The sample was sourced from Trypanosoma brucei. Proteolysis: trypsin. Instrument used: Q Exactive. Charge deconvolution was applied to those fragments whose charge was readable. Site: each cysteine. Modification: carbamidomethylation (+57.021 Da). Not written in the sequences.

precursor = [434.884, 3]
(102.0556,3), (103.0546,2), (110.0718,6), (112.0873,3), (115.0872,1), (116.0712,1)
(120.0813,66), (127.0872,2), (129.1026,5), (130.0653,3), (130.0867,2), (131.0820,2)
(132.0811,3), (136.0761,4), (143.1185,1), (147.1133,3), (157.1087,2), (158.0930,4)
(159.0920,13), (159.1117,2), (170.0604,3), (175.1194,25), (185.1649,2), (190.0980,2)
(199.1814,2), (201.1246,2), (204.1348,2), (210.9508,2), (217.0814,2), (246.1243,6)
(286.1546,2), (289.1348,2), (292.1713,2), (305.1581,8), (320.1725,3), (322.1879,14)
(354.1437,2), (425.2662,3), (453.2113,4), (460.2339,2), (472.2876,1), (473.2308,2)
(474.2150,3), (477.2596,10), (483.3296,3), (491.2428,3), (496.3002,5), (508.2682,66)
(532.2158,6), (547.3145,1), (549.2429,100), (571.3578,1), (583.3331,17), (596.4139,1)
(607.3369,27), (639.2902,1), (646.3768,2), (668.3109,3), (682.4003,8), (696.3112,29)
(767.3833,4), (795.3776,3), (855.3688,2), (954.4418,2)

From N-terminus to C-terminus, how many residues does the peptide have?
Residues: 9.

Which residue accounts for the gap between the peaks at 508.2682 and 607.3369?
With a residue mass of 99.0684, valine (V) matches the gap of 99.0687.

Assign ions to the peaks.
175.1194,y1
322.1879,y2
508.2682,y3
607.3369,y4
320.1725,b2
549.2429,b4
696.3112,b5
795.3776,b6
157.1087,y1-H2O
158.0930,y1-NH3
305.1581,y2-NH3
491.2428,y3-NH3
246.1243,y3-NH3(2+)
532.2158,b4-NH3
767.3833,a6
286.1546,int(VW)
112.0873,immonium R-NH3
120.0813,immonium F
136.0761,immonium Y
159.0920,immonium W

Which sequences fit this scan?
- RYNDFVWFR [99%]

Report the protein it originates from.
Phosphoinositide-binding protein, putative (Tb09.211.4240, Q38D86), residues 50 to 58.

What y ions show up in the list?
y1, y2, y3 and y4.

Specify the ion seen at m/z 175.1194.
m/z 175.1194 is y1: the last residue (R), charge 1+.